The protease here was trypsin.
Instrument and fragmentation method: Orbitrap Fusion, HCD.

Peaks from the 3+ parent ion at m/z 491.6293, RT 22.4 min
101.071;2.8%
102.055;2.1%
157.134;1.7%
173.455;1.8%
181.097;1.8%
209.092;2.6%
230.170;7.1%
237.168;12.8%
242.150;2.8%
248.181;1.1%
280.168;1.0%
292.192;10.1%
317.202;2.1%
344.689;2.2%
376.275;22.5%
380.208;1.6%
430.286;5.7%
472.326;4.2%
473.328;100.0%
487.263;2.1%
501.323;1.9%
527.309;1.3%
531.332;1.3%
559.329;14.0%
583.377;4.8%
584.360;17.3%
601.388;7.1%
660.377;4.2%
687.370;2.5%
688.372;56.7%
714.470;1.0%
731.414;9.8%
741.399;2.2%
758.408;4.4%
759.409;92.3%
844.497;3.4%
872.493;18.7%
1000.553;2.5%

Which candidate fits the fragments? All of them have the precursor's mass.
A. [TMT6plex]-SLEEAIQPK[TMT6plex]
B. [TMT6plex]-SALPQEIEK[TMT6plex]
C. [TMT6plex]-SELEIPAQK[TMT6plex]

Option A. Match counts for b and y ions: 12 for A, 3 for B and 4 for C.

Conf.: confident
Assigned peaks: 101.071 [immonium Q]; 102.055 [immonium E]; 230.170 [tag ion]; 237.168 [y2++]; 242.150 [int IQ]; 317.202 [b1]; 376.275 [y1]; 430.286 [b2]; 473.328 [y2]; 531.332 [a3]; 559.329 [b3]; 583.377 [y3-H2O]; 584.360 [y3-NH3]; 601.388 [y3]; 660.377 [a4]; 688.372 [b4]; 714.470 [y4]; 731.414 [a5]; 741.399 [b5-H2O]; 759.409 [b5]; 844.497 [a6]; 872.493 [b6]; 1000.553 [b7]